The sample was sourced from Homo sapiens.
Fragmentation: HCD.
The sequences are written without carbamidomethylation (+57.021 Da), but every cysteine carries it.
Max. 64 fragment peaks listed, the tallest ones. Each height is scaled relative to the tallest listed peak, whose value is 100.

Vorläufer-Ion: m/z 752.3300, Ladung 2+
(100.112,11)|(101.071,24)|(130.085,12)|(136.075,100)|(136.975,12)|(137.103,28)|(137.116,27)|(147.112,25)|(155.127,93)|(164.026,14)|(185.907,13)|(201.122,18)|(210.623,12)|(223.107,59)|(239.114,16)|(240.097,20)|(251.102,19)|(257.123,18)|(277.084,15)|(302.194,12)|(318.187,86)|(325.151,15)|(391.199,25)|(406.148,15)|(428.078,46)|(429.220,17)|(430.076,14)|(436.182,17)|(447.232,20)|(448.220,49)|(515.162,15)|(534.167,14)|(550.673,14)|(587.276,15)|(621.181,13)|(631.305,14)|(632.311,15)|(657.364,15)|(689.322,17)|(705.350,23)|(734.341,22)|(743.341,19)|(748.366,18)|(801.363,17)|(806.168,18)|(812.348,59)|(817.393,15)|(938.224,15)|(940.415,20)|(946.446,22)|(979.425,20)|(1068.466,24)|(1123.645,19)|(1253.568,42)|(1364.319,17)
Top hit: YSGQQQSNYGPM[+15.9949]K (99%)
Mods: oxidation on M12
Molecular formula: C63H94N18O23S
Precursor mass error: -0.4 ppm
Matched intensity: 28%
Bonds covered: 6 of 12
Taxon: Homo sapiens
Neutral mass: 1502.645 Da
Peak annotations:
101.071,Imm-Q
130.085,y1-17
136.075,Imm-Y
147.112,y1
223.107,a2
251.102,b2
391.199,y3
436.182,b4
448.220,y4
940.415,y8
1068.466,y9